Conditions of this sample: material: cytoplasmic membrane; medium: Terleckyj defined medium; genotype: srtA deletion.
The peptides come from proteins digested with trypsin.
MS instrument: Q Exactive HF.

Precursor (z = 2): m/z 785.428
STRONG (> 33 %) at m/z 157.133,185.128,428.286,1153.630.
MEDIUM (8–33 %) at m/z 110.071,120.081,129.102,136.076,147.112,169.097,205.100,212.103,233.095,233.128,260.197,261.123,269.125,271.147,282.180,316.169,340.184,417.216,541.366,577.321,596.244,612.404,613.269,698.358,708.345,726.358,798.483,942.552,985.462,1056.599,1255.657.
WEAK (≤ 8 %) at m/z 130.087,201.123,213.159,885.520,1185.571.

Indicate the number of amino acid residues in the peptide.
Length: 15 residues.

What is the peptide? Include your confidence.
  ALMTPNGSWALPAIK (confidence 0.99)

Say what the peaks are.
y4 (428.29); y11 (1153.63); b2 (185.13); a2 (157.13); int MT (233.10); y5 (541.37); int PA (169.10); y1-18 (129.10); b3 (316.17); y1 (147.11); y10 (1056.60); y9 (942.55); y6 (612.40); int PN (212.10); b4 (417.22); y11(2+) (577.32); y7 (798.48); int ALP (282.18); int PNGSWA (613.27); int MT-28 (205.10); y2 (260.20); int PNG (269.13); y8 (885.52); y1-17 (130.09)

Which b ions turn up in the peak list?
b2, b3 and b4.